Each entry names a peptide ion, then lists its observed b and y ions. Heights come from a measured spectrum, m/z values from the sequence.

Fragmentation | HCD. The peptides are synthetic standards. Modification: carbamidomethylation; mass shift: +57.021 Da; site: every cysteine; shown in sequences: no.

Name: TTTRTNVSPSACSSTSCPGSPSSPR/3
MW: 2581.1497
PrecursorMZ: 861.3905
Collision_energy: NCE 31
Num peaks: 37
175.119 2 y1
203.103 2 b2
272.148 2 y5++
272.172 9 y2
359.204 5 y3
392.701 14 y8++
431.225 2 b8++
446.236 2 y4
460.251 2 b4
472.716 5 y9++
479.751 2 b9++
523.267 2 b10++
543.289 46 y5
558.786 3 b11++
561.299 2 b5
630.321 8 y6
638.801 3 b12++
675.342 6 b6
682.317 1 b13++
687.342 11 y7
774.410 26 b7
784.395 100 y8
861.442 62 b8
944.425 25 y9
1031.458 27 y10
1045.527 8 b10
1116.564 17 b11
1132.505 13 y11
1219.537 11 y12
1276.595 5 b12
1306.569 12 y13
1363.627 5 b13
1450.659 3 b14
1466.600 5 y14
1551.707 1 b15
1638.739 2 b16
1798.769 2 b17

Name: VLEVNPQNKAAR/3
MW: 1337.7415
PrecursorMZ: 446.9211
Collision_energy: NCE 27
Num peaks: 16
175.119 4 y1
213.160 21 b2
246.156 2 y2
317.193 6 y3
342.202 6 b3
392.725 42 y7++
445.288 3 y4
449.746 31 y8++
499.281 30 y9++
559.331 6 y5
563.802 100 y10++
620.344 53 y11++
687.390 2 y6
784.442 37 y7
898.485 9 y8
997.554 2 y9

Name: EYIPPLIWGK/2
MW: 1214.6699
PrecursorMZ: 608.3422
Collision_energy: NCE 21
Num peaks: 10
204.134 1 y2
293.113 39 b2
390.214 3 y3
405.747 87 y7++
406.197 14 b3
462.289 7 y8++
503.298 2 y4
713.434 8 y6
810.487 100 y7
923.571 9 y8